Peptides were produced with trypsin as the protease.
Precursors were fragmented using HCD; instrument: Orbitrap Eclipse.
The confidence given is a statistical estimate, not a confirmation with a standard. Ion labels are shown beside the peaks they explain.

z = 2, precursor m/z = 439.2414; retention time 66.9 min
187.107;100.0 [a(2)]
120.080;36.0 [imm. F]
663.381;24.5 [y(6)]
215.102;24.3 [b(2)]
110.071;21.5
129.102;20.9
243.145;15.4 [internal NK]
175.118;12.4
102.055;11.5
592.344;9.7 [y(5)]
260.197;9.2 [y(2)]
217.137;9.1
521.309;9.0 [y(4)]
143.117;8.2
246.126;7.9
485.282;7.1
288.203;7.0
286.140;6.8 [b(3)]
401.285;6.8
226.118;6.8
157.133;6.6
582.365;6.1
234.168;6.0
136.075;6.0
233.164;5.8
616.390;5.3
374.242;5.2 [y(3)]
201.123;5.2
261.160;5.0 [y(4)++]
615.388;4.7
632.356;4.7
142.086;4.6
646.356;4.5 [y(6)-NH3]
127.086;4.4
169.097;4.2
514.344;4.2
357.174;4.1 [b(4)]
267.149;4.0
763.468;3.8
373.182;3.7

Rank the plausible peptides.
  DVAAFNKI [confident, 98%]

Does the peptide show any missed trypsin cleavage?
1, located after K7.

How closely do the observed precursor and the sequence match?
Error -2.6 ppm vs. calculated m/z 439.2425.

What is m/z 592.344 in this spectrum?
The peak at m/z 592.344 is assigned to y(5), which represents the last 5 residues (AFNKI), charge 1+.

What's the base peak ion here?
m/z 187.107 is a(2): the first 2 residues (DV), charge 1+, minus CO.